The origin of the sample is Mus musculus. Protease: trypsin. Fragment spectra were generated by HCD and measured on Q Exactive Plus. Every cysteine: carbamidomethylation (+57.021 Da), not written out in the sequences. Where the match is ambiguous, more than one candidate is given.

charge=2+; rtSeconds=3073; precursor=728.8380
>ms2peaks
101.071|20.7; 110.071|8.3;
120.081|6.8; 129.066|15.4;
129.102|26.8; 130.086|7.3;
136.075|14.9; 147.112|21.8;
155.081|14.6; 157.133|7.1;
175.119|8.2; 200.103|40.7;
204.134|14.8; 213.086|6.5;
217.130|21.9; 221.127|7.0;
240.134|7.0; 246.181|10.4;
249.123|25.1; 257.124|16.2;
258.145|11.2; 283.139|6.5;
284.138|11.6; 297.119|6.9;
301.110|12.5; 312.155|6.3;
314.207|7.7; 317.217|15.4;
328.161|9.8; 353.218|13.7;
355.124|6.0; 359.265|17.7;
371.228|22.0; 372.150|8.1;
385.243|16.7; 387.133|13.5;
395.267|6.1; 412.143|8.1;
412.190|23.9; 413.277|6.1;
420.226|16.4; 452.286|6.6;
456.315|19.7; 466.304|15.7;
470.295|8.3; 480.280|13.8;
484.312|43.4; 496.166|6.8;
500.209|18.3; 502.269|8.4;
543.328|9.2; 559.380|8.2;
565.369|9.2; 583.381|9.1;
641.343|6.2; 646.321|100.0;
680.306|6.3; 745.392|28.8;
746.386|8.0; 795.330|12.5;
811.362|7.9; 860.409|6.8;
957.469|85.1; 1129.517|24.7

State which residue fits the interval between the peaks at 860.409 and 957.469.
Observed difference: 97.060. Matching residue: proline (P). Residue mass: 97.053.

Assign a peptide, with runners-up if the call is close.
AGAQGDPDVPECLK - very strong, 99%

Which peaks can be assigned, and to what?
646.321 y5, 957.469 y8, 200.103 b3, 745.392 y6, 129.102 y1-18, 1129.517 y10, 147.112 y1, 101.071 a2, 500.209 b6, 420.226 y3, 257.124 int GAQ, 129.066 b2, 387.133 int PEC, 328.161 b4, 372.150 int AQGD, 811.362 b9, 130.086 y1-17, 860.409 y7, 312.155 int PDV

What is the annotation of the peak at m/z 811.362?
m/z 811.362 is identified as b9, representing the first 9 residues (AGAQGDPDV), charge 1+.